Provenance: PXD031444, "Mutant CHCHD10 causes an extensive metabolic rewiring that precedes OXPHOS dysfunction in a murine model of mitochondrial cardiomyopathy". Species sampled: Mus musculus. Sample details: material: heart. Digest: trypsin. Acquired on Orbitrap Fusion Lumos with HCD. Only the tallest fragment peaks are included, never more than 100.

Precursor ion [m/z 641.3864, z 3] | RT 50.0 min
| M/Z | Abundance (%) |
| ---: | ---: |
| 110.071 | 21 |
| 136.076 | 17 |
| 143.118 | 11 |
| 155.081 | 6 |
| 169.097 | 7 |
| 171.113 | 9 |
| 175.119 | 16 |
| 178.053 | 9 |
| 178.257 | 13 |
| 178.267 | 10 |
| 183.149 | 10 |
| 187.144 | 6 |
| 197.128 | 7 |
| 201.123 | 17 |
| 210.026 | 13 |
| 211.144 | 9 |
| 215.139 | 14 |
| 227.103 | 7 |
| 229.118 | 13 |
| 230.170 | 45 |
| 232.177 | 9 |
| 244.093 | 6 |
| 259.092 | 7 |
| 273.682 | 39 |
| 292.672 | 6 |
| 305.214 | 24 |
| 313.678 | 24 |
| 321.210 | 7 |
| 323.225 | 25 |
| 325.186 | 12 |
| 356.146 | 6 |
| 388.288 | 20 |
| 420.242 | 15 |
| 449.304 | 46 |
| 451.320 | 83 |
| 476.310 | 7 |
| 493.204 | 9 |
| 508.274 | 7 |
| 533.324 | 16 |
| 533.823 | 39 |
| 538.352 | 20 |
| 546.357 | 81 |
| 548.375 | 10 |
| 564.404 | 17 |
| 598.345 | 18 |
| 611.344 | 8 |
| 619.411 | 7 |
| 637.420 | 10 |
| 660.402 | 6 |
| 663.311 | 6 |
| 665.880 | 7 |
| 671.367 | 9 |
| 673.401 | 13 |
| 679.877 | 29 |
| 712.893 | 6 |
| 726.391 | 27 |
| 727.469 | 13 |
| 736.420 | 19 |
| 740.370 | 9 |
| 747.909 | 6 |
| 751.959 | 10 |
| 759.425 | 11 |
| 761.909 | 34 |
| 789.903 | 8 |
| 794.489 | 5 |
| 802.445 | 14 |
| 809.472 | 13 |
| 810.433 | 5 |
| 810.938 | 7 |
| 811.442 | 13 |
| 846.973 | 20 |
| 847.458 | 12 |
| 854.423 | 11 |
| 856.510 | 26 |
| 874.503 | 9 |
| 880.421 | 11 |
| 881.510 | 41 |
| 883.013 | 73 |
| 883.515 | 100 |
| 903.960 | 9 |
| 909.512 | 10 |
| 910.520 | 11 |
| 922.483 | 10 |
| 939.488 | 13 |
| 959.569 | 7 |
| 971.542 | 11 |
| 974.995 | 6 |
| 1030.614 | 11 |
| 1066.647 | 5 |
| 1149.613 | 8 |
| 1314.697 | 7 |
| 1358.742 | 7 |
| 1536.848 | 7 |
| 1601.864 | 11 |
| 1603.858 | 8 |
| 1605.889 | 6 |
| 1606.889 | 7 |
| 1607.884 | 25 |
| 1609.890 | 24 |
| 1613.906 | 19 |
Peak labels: 451.32 (y1 +K[+304.2071]) | 564.40 (y2 +I) | 727.47 (y3 +Y) | 856.51 (y4 +E) | 971.54 (y5 +D) | 751.96 (y7++ +K[+304.2071]V) | 420.24 (b1 +[+304.2071]-D) | 476.31 (b3++ +K[+304.2071]V) | 1066.65 (b4 +D) | 533.82 (b4++) | 598.35 (b5++ +E) | 1358.74 (b6 +Y) | 679.88 (b6++) | 736.42 (b7++ +I) | 671.37 (b6-NH3++) | 136.08 (imm Y) | 305.21 (tag ion)
Matches:
1. [+304.2071]-DK[+304.2071]VDEYIK[+304.2071] [99%]
Mods: a TMTpro tag on the N-terminus, a TMTpro tag on K2 and a TMTpro tag on K8; Chemical formula: C69[13C]21H147N13[15N]6O25; Calculated mass: 1921.1342 Da; Explained intensity: 21%; Bonds covered: 6 of 7; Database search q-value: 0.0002; From protein: NEDD8-conjugating enzyme UBE2F (Ube2f, Q9CY34); Residues: 174-181; Protein's organism: Mus musculus; Neutral mass: 1921.137 Da